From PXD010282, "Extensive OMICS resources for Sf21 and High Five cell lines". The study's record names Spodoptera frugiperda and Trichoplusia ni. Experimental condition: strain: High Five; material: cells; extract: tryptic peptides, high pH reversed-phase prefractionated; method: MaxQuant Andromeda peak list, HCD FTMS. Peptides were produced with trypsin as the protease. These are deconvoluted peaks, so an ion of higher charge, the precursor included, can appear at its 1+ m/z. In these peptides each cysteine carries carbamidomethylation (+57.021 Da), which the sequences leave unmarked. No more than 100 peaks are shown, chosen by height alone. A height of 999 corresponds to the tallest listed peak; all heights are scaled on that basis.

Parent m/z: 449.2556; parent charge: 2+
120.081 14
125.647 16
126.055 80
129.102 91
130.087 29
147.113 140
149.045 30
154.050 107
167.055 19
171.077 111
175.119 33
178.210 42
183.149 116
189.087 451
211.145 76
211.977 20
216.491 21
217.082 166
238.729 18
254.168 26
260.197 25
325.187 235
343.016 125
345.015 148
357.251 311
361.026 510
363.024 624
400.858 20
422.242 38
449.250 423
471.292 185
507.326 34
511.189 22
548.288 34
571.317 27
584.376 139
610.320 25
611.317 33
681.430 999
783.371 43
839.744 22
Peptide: SEPLNPIK (confidence 0.99)
Monoisotopic mass: 896.4967 Da
Mass error: -0.1 ppm
Intensity explained: 53%
Bonds covered: 6 of 7
Termini: one end was not made by the enzyme
Order not fixed by the main ion series: S1-E2
Annotated peaks: [(129.102, "y1-H2O"), (130.087, "y1-NH3"), (147.113, "y1"), (183.149, "int(PL-CO)"), (189.087, "a2"), (211.145, "int(PL)"), (217.082, "b2"), (260.197, "y2"), (325.187, "int(PLN)"), (357.251, "y3"), (422.242, "int(PLNP)"), (471.292, "y4"), (584.376, "y5"), (681.430, "y6")]